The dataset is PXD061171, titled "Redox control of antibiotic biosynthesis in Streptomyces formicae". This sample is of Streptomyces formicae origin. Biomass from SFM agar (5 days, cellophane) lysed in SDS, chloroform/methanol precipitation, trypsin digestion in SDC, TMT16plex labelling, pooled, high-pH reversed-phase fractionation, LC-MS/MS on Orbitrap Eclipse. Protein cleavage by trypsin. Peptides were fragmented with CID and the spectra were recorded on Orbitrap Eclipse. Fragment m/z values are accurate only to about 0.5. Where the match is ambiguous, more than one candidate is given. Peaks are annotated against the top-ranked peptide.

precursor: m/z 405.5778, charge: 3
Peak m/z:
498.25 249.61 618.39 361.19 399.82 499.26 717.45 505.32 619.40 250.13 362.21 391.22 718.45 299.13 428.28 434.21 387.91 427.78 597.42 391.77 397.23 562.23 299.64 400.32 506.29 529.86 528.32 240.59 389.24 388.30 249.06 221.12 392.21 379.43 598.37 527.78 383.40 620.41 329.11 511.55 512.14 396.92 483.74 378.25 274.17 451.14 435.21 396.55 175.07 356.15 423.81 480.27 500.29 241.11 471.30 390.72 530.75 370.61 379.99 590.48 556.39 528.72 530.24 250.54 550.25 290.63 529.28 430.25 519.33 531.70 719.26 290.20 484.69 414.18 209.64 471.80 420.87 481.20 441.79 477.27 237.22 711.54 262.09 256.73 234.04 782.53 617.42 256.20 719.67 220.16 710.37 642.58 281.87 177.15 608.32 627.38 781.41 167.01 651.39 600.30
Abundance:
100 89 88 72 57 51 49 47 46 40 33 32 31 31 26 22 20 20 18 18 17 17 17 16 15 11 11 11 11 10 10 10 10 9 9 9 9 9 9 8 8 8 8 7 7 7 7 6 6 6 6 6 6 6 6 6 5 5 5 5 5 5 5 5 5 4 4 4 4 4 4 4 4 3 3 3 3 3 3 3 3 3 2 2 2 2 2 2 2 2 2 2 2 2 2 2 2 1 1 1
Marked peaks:
y(1)+ +R	175.07
y(2)+ +V	274.17
y(3)+ +S	361.19
y(4)+ +H	498.25
y(4)++	249.61
y(5)+ +V	597.42
y(5)++	299.13
y(7)++ +AL	391.22
b(1)+ +(+304.21)-E	434.21
b(2)+ +A	505.32
b(3)+ +L	618.39
b(4)+ +V	717.45
b(5)++ +H	427.78
b(6)++ +S	471.30
y(2)-H2O+	256.20
a(2)+	477.27
parent-H2O+++	399.82
b(1)+ isotope	435.21
b(2)+ isotope	506.29
y(5)+ isotope	598.37
b(3)+ isotope	619.40
First choice: (+304.21)-EALVHSVR, probability 0.99
Mods: a TMTpro tag on the N-terminus; Formula: C47[13C]7H92N14[15N]2O15; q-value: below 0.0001; Source protein: N-acetyltransferase domain-containing protein (KY5_0299c, A0A291Q1D5); Location: 118-125; Organism: Streptomyces formicae; Precursor neutral mass: 1213.712 Da; Residues the ladder does not order: none